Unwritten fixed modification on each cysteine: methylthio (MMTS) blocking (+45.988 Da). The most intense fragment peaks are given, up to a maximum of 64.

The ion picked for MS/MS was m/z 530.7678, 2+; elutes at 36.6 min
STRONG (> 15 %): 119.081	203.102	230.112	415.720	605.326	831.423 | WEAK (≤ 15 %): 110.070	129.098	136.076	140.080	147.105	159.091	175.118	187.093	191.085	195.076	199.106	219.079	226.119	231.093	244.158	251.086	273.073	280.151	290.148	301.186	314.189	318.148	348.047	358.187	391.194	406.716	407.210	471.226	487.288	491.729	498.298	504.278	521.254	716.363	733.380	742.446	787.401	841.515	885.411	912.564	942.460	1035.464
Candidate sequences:
  TEPQTLTDR, probability 99%
Molecular formula: C43H73N13O18
Mass error: +1.3 ppm
Cleavages seen: 7 of 8
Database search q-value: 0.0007
From protein: Zinc metalloproteinase (HPBE_LOCUS19846, A0A183GCF4)
Protein positions: 414-422
Fragment ions: 415.720 -> y7++; 230.112 -> QT internal; 605.326 -> y5+; 203.102 -> a2+; 175.118 -> y1+; 226.119 -> PQ internal; 407.210 -> y7-NH3++; 733.380 -> y6+; 231.093 -> b2+; 406.716 -> y7-H2O++; 504.278 -> y4+; 391.194 -> y3+; 716.363 -> y6-NH3+; 290.148 -> y2+; 358.187 -> y6-H2O++; 942.460 -> y8-NH3+

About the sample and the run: This one is from Heligmosomoides polygyrus bakeri. The proteins had been digested by trypsin. Which instrument? LTQ Orbitrap Elite.